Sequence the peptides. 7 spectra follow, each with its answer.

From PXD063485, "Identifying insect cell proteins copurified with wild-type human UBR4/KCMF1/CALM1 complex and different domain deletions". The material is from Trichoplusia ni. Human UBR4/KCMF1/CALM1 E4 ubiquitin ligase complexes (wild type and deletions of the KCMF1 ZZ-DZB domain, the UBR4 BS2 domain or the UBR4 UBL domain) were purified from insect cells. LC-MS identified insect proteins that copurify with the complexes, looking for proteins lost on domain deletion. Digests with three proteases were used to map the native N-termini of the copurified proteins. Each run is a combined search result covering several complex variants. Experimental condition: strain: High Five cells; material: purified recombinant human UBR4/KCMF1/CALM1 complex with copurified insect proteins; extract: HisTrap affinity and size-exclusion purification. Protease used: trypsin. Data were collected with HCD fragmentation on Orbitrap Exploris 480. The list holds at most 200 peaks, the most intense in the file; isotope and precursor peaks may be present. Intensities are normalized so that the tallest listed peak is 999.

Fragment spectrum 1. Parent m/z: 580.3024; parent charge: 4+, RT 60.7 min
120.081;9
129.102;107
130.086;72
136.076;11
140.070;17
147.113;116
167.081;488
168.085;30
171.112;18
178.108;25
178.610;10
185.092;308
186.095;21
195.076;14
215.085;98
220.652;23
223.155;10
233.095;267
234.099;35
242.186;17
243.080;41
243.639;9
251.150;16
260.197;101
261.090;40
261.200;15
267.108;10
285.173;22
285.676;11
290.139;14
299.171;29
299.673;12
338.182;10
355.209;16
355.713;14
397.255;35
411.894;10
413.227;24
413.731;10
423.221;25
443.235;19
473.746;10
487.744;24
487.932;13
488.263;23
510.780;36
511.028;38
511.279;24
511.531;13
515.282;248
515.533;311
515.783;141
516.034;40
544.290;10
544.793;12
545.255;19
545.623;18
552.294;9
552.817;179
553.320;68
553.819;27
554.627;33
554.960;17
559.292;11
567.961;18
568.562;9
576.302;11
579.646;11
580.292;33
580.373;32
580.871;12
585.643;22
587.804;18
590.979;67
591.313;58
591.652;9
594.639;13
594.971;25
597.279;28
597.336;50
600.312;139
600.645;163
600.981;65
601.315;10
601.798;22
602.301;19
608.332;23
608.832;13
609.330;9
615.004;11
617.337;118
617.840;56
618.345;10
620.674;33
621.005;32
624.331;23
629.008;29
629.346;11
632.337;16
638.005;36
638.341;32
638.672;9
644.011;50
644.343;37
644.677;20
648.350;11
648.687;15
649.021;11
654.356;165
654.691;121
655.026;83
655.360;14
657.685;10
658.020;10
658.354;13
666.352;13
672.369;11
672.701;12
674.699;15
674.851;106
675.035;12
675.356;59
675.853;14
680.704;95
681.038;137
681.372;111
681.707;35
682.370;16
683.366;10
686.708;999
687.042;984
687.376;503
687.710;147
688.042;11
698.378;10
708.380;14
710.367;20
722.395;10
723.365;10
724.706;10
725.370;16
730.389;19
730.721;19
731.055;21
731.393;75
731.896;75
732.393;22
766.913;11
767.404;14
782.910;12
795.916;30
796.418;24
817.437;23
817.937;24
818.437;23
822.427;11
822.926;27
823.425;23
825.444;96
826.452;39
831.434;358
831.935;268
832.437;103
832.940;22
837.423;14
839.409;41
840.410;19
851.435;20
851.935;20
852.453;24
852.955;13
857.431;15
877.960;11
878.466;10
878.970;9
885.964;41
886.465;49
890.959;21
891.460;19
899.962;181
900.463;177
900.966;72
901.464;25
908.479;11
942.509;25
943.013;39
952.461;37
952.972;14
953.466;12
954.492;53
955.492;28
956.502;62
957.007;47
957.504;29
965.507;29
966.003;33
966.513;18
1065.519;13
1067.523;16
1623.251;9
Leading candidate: EMPTRIELDEHRLTAEHLK
Match confidence: 99%
Mods: none; Precursor mass error: -1.9 ppm; Matched intensity: 53%; Bond coverage: 15 of 18; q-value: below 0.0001; Order not fixed by the main ion series: H11-L13, A15-E16
Marked peaks: 129.102 y1-H2O | 130.086 y1-NH3 | 147.113 y1 | 223.155 internal HL-CO | 233.095 a2 | 234.099 a2 M+1 | 242.186 y2-H2O | 243.080 b2-H2O | 251.150 internal HL | 260.197 y2 | 261.090 b2 | 261.200 y2 M+1 | 267.108 internal EH | 299.171 y5^2 | 299.673 y5^2 M+1 | 355.209 internal PTR | 397.255 y3 | 411.894 y10^3 | 487.932 y12^3 | 515.282 y17^4 | 515.533 y17^4 M+1 | 515.783 y17^4 M+2 | 516.034 y17^4 M+3 | 552.817 y9^2 | 553.320 y9^2 M+1 | 553.819 y9^2 M+2 | 597.279 b5-H2O | 597.336 y5 | 608.332 y10-H2O^2 | 608.832 y10-H2O^2 M+1 | 609.330 y10-H2O^2 M+2 | 617.337 y10^2 | 617.840 y10^2 M+1 | 618.345 y10^2 M+2 | 620.674 y15^3 | 621.005 y15^3 M+1 | 654.356 y16^3 | 654.691 y16^3 M+1 | 655.026 y16^3 M+2 | 655.360 y16^3 M+3 | 674.851 y11^2 | 675.356 y11^2 M+1 | 675.853 y11^2 M+2 | 686.708 y17^3 | 687.042 y17^3 M+1 | 687.376 y17^3 M+2 | 687.710 y17^3 M+3 | 698.378 y6 | 710.367 b6-H2O | 722.395 y12-H2O^2 | 724.706 b18^3 | 730.389 y18^3 | 730.721 y18^3 M+1 | 731.055 y18^3 M+2 | 731.393 y12^2 | 731.896 y12^2 M+1 | 732.393 y12^2 M+2 | 795.916 y13^2 | 796.418 y13^2 M+1 | 839.409 b7-H2O | 840.410 b7-H2O M+1 | 852.453 y14^2 | 852.955 y14^2 M+1 | 952.461 b16-H2O^2 | 1067.523 b9-H2O

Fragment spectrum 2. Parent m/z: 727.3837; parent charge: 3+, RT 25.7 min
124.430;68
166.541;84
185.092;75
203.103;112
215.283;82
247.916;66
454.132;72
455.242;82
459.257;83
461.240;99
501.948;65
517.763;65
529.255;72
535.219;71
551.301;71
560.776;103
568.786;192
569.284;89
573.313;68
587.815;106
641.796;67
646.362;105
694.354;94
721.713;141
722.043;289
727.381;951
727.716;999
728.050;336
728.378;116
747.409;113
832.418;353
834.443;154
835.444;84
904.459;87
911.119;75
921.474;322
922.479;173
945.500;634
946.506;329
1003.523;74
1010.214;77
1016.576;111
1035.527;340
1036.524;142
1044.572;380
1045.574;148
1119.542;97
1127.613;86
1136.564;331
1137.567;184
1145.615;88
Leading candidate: TTTPRSSTIVTNSSTSRQQK
Match confidence: 90%
Mods: none; Precursor mass error: +4.6 ppm; Matched intensity: 78%; Bond coverage: 9 of 19; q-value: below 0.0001; Order not fixed by the main ion series: T3-T8, S16-K20
Marked peaks: 185.092 b2-H2O | 203.103 b2 | 461.240 y8^2 | 568.786 y10^2 | 569.284 y10^2 M+1 | 573.313 b11^2 | 646.362 y5 | 727.381 p^3 | 727.716 p^3 M+1 | 728.050 p^3 M+2 | 728.378 p^3 M+3 | 747.409 y6 | 832.418 b8 | 834.443 y7 | 835.444 y7 M+1 | 921.474 y8 | 922.479 y8 M+1 | 945.500 b9 | 946.506 b9 M+1 | 1016.576 a10 | 1035.527 y9 | 1036.524 y9 M+1 | 1044.572 b10 | 1045.574 b10 M+1 | 1119.542 y10-NH3 | 1127.613 b11-H2O | 1136.564 y10 | 1137.567 y10 M+1 | 1145.615 b11

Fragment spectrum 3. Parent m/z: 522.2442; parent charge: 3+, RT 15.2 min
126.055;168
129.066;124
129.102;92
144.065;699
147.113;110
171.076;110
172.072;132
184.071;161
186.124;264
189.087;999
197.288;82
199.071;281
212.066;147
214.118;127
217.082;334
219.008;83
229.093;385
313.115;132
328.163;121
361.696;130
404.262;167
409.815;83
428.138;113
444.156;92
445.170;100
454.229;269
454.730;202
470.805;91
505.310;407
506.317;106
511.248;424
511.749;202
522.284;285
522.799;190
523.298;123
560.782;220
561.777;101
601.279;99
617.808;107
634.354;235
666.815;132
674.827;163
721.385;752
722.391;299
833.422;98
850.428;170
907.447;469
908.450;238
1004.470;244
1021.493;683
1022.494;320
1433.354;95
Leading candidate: DTNNVNGESETTRK
Match confidence: 99%
Mods: none; Precursor mass error: -1.1 ppm; Matched intensity: 74%; Bond coverage: 11 of 13; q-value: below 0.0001; Order not fixed by the main ion series: D1-T2, T12-R13
Marked peaks: 129.102 y1-H2O | 147.113 y1 | 172.072 internal NG | 186.124 internal NV-CO | 189.087 a2 | 199.071 b2-H2O | 214.118 internal NV | 217.082 b2 | 229.093 internal NN | 313.115 b3-H2O | 328.163 internal NNV | 404.262 y3 | 428.138 b4-NH3 | 445.170 b4 | 454.229 y8^2 | 454.730 y8^2 M+1 | 505.310 y4 | 506.317 y4 M+1 | 511.248 y9^2 | 511.749 y9^2 M+1 | 560.782 y10^2 | 617.808 y11^2 | 634.354 y5 | 674.827 y12^2 | 721.385 y6 | 722.391 y6 M+1 | 850.428 y7 | 907.447 y8 | 908.450 y8 M+1 | 1004.470 y9-NH3 | 1021.493 y9 | 1022.494 y9 M+1

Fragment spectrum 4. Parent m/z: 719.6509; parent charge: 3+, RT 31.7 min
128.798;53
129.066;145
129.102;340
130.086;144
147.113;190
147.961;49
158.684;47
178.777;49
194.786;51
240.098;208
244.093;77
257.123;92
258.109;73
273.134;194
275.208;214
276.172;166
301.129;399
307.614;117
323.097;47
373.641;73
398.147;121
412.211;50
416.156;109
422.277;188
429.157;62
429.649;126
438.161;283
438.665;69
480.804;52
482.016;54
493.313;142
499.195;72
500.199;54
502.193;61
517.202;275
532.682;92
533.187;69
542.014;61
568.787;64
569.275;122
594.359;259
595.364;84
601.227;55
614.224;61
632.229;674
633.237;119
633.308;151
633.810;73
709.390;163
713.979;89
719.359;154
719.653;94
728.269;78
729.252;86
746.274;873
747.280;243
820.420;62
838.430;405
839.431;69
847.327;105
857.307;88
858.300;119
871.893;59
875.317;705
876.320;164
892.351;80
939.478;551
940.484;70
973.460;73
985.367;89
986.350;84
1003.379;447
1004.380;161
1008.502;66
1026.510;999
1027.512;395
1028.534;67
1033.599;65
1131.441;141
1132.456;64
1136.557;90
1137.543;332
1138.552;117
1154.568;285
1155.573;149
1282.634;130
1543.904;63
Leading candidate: HYDTDNEQQSTEDTAFKK
Match confidence: 99%
Mods: none; Precursor mass error: +0.7 ppm; Matched intensity: 90%; Bond coverage: 16 of 17; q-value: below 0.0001; Order not fixed by the main ion series: H1-Y2
Marked peaks: 129.102 y1-H2O | 130.086 y1-NH3 | 147.113 y1 | 240.098 internal EQ-H2O | 244.093 internal NE | 257.123 internal QQ | 258.109 internal EQ | 273.134 a2 | 275.208 y2 | 276.172 internal FK | 301.129 b2 | 307.614 b5-H2O^2 | 373.641 b6^2 | 398.147 b3-H2O | 416.156 b3 | 422.277 y3 | 429.157 b7-H2O^2 | 429.649 b7-NH3^2 | 438.161 b7^2 | 438.665 b7^2 M+1 | 493.313 y4 | 499.195 b4-H2O | 502.193 b8^2 | 517.202 b4 | 568.787 y10-H2O^2 | 569.275 y10-NH3^2 | 594.359 y5 | 595.364 y5 M+1 | 601.227 b10-NH3^2 | 614.224 b5-H2O | 632.229 b5 | 633.237 b5 M+1 | 633.308 y11-NH3^2 | 633.810 y11-NH3^2 M+1 | 709.390 y6 | 713.979 p-NH3^3 | 719.653 p^3 | 728.269 b6-H2O | 729.252 b6-NH3 | 746.274 b6 | 747.280 b6 M+1 | 820.420 y7-H2O | 838.430 y7 | 839.431 y7 M+1 | 847.327 a7 | 857.307 b7-H2O | 858.300 b7-NH3 | 875.317 b7 | 876.320 b7 M+1 | 939.478 y8 | 940.484 y8 M+1 | 985.367 b8-H2O | 986.350 b8-NH3 | 1003.379 b8 | 1004.380 b8 M+1 | 1008.502 y9-H2O | 1026.510 y9 | 1027.512 y9 M+1 | 1131.441 b9 | 1136.557 y10-H2O | 1137.543 y10-NH3 | 1138.552 y10-NH3 M+1 | 1154.568 y10 | 1155.573 y10 M+1 | 1282.634 y11

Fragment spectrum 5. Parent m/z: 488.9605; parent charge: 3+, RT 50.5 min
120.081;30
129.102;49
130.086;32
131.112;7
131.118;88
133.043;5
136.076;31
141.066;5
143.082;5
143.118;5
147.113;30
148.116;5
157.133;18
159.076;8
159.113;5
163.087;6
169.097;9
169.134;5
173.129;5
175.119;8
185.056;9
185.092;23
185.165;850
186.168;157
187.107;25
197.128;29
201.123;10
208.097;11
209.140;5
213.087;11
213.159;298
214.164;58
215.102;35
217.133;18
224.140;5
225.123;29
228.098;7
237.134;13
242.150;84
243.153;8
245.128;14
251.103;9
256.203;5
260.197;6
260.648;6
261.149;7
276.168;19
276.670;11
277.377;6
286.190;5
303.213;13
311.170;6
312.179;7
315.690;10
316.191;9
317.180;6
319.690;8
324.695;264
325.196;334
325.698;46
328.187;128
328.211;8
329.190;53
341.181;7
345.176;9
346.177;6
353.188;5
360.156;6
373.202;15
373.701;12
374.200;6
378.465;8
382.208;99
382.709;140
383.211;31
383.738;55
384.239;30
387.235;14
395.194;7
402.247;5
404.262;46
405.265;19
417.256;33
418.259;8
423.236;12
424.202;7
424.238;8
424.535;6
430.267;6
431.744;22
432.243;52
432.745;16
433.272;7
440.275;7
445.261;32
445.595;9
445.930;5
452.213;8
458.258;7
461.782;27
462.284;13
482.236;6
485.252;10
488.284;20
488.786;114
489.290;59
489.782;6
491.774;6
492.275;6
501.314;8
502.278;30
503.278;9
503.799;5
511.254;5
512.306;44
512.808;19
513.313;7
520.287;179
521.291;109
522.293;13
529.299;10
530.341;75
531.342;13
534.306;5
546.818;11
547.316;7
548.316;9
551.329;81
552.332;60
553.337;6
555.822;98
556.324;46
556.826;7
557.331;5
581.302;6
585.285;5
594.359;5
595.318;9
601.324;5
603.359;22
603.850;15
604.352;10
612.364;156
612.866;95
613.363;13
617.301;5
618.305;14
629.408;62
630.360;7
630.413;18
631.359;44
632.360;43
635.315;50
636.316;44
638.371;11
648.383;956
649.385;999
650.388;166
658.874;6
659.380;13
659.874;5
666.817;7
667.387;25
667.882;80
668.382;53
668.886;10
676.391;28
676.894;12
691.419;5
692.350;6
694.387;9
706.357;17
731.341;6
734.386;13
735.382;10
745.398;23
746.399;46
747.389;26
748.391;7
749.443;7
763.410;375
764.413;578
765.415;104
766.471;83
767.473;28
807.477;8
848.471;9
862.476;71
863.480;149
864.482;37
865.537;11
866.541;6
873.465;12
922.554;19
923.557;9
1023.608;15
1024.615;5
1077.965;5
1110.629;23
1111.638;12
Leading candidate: IQLSTGVHVIGRGK
Match confidence: 90%
Mods: none; Precursor mass error: +1.7 ppm; Matched intensity: 16%; Bond coverage: 11 of 13; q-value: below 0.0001; Order not fixed by the main ion series: G11-G13
Marked peaks: 129.102 y1-H2O | 130.086 y1-NH3 | 147.113 y1 | 148.116 y1 M+1 | 187.107 y2-NH3 | 224.140 b2-H2O | 225.123 b2-NH3 | 242.150 b2 | 243.153 b2 M+1 | 383.738 y7^2 | 384.239 y7^2 M+1 | 417.256 y4 | 418.259 y4 M+1 | 433.272 y8^2 | 461.782 y9^2 | 462.284 y9^2 M+1 | 512.306 y10^2 | 512.808 y10^2 M+1 | 513.313 y10^2 M+2 | 530.341 y5 | 531.342 y5 M+1 | 546.818 y11-H2O^2 | 547.316 y11-H2O^2 M+1 | 555.822 y11^2 | 556.324 y11^2 M+1 | 556.826 y11^2 M+2 | 557.331 y11^2 M+3 | 603.359 y12-H2O^2 | 603.850 y12-NH3^2 | 604.352 y12-NH3^2 M+1 | 612.364 y12^2 | 612.866 y12^2 M+1 | 613.363 y12^2 M+2 | 629.408 y6 | 630.413 y6 M+1 | 667.387 y13-H2O^2 | 667.882 y13-NH3^2 | 668.382 y13-NH3^2 M+1 | 668.886 y13-NH3^2 M+2 | 676.391 y13^2 | 676.894 y13^2 M+1 | 749.443 y7-NH3 | 766.471 y7 | 767.473 y7 M+1 | 865.537 y8 | 866.541 y8 M+1 | 922.554 y9 | 923.557 y9 M+1 | 1023.608 y10 | 1024.615 y10 M+1 | 1110.629 y11 | 1111.638 y11 M+1

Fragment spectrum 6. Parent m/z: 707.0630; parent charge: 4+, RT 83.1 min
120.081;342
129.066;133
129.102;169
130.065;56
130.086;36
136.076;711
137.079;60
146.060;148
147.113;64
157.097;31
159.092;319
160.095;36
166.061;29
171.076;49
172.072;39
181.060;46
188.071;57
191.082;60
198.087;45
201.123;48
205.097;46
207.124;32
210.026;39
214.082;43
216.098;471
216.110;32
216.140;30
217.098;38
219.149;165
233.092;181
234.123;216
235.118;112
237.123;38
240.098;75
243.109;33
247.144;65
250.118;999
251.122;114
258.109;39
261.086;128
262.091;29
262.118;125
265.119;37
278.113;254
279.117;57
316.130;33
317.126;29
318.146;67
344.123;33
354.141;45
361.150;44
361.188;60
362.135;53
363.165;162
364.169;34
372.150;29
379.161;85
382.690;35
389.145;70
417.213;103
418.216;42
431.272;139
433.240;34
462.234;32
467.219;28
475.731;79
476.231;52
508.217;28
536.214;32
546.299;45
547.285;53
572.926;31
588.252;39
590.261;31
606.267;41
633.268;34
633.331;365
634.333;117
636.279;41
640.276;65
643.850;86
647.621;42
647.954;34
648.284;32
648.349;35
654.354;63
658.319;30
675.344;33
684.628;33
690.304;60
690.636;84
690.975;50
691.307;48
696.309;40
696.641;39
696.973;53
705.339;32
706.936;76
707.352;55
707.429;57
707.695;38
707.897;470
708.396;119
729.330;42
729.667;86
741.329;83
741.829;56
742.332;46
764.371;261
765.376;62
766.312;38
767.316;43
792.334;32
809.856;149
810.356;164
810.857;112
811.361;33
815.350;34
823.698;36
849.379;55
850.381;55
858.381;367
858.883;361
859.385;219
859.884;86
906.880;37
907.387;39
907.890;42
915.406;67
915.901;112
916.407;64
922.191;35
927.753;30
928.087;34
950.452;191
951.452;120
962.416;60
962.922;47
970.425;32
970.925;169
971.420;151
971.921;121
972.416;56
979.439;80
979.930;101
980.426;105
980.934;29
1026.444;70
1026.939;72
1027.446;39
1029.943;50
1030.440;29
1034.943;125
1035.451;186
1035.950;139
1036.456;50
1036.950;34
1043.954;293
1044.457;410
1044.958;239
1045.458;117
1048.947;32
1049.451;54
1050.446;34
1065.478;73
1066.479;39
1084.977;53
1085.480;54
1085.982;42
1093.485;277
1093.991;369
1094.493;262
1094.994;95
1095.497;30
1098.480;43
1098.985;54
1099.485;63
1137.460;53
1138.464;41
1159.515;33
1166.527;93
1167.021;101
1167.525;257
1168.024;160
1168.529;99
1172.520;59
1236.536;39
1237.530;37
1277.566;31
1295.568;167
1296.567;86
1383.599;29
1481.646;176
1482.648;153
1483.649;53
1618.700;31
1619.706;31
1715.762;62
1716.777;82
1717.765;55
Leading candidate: NYTNFVEQNPHWETDWMSDRQK
Match confidence: 99%
Mods: none; Precursor mass error: -2.5 ppm; Matched intensity: 72%; Bond coverage: 18 of 21; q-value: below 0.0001; Order not fixed by the main ion series: N1-Y2, N4-F5, R20-Q21
Marked peaks: 120.081 Imm-F | 129.102 y1-H2O | 130.086 y1-NH3 | 136.076 Imm-Y | 137.079 Imm-Y M+1 | 147.113 y1 | 159.092 Imm-W | 160.095 Imm-W M+1 | 198.087 internal TN-H2O | 207.124 internal PH-CO | 216.098 internal TN | 216.140 y3^2 | 217.098 internal TN M+1 | 219.149 internal FV-CO | 234.123 internal NF-CO | 235.118 internal PH | 237.123 internal YT-CO | 240.098 internal EQ-H2O | 243.109 internal QN | 247.144 internal FV | 250.118 a2 | 251.122 a2 M+1 | 258.109 internal EQ | 261.086 b2-NH3 | 262.091 b2-NH3 M+1 | 262.118 internal NF | 265.119 internal YT | 278.113 b2 | 279.117 b2 M+1 | 316.130 internal WE | 354.141 internal EQN-H2O | 361.150 b3-H2O | 361.188 internal NFV | 362.135 b3-NH3 | 363.165 internal TNF | 364.169 internal TNF M+1 | 372.150 internal EQN | 379.161 b3 | 382.690 y6^2 | 431.272 y3 | 462.234 internal TNFV | 467.219 y7-NH3^2 | 475.731 y7^2 | 476.231 y7^2 M+1 | 546.299 y4 | 633.331 y5 | 634.333 y5 M+1 | 640.276 b5 | 696.309 y16^3 | 696.641 y16^3 M+1 | 696.973 y16^3 M+2 | 729.330 y17^3 | 729.667 y17^3 M+1 | 741.329 y11^2 | 741.829 y11^2 M+1 | 742.332 y11^2 M+2 | 764.371 y6 | 765.376 y6 M+1 | 766.312 internal PHWETD | 809.856 y12^2 | 810.356 y12^2 M+1 | 810.857 y12^2 M+2 | 811.361 y12^2 M+3 | 849.379 y13-H2O^2 | 850.381 b7-H2O | 858.381 y13^2 | 858.883 y13^2 M+1 | 859.385 y13^2 M+2 | 859.884 y13^2 M+3 | 915.406 y14^2 | 915.901 y14^2 M+1 | 916.407 y14^2 M+2 | 950.452 y7 | 951.452 y7 M+1 | 970.425 y15-H2O^2 | 970.925 y15-NH3^2 | 971.420 y15-NH3^2 M+1 | 971.921 y15-NH3^2 M+2 | 972.416 y15-NH3^2 M+3 | 979.439 y15^2 | 1034.943 y16-H2O^2 | 1035.451 y16-NH3^2 | 1035.950 y16-NH3^2 M+1 | 1036.456 y16-NH3^2 M+2 | 1036.950 y16-NH3^2 M+3 | 1043.954 y16^2 | 1044.457 y16^2 M+1 | 1044.958 y16^2 M+2 | 1045.458 y16^2 M+3 | 1065.478 y8 | 1066.479 y8 M+1 | 1084.977 y17-NH3^2 | 1085.480 y17-NH3^2 M+1 | 1085.982 y17-NH3^2 M+2 | 1093.485 y17^2 | 1093.991 y17^2 M+1 | 1094.493 y17^2 M+2 | 1094.994 y17^2 M+3 | 1166.527 y9 | 1277.566 y10-H2O | 1295.568 y10 | 1296.567 y10 M+1 | 1481.646 y11 | 1482.648 y11 M+1 | 1483.649 y11 M+2 | 1618.700 y12 | 1619.706 y12 M+1 | 1715.762 y13 | 1716.777 y13 M+1

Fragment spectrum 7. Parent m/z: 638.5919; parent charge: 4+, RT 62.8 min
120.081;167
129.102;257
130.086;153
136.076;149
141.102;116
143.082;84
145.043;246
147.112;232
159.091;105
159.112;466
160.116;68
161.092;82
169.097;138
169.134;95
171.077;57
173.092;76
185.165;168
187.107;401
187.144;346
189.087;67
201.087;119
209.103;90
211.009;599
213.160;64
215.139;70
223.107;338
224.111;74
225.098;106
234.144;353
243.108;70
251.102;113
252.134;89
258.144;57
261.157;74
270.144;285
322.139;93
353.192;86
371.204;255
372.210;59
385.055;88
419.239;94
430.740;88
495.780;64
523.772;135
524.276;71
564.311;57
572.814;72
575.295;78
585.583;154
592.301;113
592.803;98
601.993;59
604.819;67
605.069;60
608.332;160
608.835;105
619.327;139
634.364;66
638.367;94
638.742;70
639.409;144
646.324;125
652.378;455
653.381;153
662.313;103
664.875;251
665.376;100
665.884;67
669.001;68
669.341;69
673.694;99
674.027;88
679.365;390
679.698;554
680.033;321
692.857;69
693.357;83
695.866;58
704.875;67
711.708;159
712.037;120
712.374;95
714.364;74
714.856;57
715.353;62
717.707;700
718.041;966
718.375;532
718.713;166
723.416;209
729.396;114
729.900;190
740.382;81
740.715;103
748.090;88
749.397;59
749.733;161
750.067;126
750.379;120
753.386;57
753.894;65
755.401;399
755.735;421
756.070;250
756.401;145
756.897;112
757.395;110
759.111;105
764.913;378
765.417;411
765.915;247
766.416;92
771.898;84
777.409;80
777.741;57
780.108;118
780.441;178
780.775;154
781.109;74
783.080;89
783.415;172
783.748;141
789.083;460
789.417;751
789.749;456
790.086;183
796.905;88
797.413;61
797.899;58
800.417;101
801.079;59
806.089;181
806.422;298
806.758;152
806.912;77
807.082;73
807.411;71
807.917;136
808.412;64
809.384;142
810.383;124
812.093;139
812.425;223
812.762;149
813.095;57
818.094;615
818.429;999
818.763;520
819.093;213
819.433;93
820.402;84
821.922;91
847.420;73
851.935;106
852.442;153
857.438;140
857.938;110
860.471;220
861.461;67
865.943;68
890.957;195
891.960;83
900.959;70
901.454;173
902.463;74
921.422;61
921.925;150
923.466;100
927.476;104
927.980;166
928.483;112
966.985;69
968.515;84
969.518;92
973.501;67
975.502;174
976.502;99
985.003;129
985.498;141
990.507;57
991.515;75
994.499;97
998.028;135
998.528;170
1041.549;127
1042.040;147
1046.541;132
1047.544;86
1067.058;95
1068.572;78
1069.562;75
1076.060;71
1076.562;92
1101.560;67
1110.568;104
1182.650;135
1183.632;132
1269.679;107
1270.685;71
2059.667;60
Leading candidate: VSTLDGEAARLAAIHADHAPAIHSK
Match confidence: 99%
Mods: none; Precursor mass error: +3.2 ppm; Matched intensity: 46%; Bond coverage: 14 of 24; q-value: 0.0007; Order not fixed by the main ion series: G6-I14, P20-I22
Marked peaks: 129.102 y1-H2O | 130.086 y1-NH3 | 147.112 y1 | 159.112 a2 | 160.116 a2 M+1 | 169.097 b2-H2O | 187.107 b2 | 234.144 y2 | 270.144 b3-H2O | 353.192 y3-H2O | 371.204 y3 | 372.210 y3 M+1 | 419.239 internal PAIH | 430.740 y8^2 | 523.772 y10^2 | 524.276 y10^2 M+1 | 592.301 y11^2 | 592.803 y11^2 M+1 | 619.327 b13-H2O^2 | 634.364 y6-H2O | 652.378 y6 | 653.381 y6 M+1 | 679.365 y20^3 | 679.698 y20^3 M+1 | 680.033 y20^3 M+2 | 717.707 y21^3 | 718.041 y21^3 M+1 | 718.375 y21^3 M+2 | 718.713 y21^3 M+3 | 723.416 y7 | 755.401 y22^3 | 755.735 y22^3 M+1 | 756.070 y22^3 M+2 | 756.401 y22^3 M+3 | 789.083 y23^3 | 789.417 y23^3 M+1 | 789.749 y23^3 M+2 | 790.086 y23^3 M+3 | 818.094 y24^3 | 818.429 y24^3 M+1 | 818.763 y24^3 M+2 | 819.093 y24^3 M+3 | 860.471 y8 | 975.502 y9 | 976.502 y9 M+1 | 990.507 b20-NH3^2 | 1046.541 y10 | 1047.544 y10 M+1 | 1067.058 y21-H2O^2 | 1076.060 y21^2 | 1076.562 y21^2 M+1